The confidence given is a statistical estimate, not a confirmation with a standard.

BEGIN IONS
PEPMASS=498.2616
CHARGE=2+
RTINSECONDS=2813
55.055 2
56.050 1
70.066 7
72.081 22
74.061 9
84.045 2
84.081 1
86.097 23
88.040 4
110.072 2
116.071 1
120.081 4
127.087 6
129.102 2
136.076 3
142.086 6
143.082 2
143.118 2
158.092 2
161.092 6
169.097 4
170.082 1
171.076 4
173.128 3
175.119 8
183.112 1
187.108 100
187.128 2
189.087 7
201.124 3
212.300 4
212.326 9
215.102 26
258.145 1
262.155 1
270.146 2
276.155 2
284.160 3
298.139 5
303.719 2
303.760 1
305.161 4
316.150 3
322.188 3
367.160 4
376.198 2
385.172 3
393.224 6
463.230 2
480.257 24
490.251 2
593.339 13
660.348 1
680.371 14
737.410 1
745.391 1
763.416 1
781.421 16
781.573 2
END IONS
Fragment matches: 187.108 (a2), 215.102 (b2), 480.257 (y4), 86.097 (Imm-L/I), 72.081 (Imm-V), 781.421 (y7), 680.371 (y6), 593.339 (y5), 74.061 (Imm-T), 175.119 (y1), 189.087 (int TS), 161.092 (int TS-CO), 393.224 (y3), 298.139 (b3-H2O), 305.161 (y2-NH3), 120.081 (Imm-F), 171.076 (int TS-H2O), 88.040 (a1), 385.172 (b4-H2O), 201.124 (int VT), 322.188 (y2), 316.150 (b3), 173.128 (int VT-CO), 463.230 (y4-NH3), 158.092 (y1-NH3), 376.198 (y3-NH3), 763.416 (y7-H2O), 183.112 (int VT-H2O)
First choice: DVTSLSAFR (0.99)
PTMs: none; Mass error: +0.3 ppm; Intensity explained: 80%

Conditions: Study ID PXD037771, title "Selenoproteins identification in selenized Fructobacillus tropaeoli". Sample organism: Fructobacillus tropaeoli. Sample details: strain: CRL 2034; material: cell-free extract; medium: MRSf; time: 24 h growth; extract: size-exclusion chromatography selenium peak fraction, trypsin digest. Enzymatic digestion was performed using trypsin. Instrument and fragmentation method: Q Exactive HF, HCD.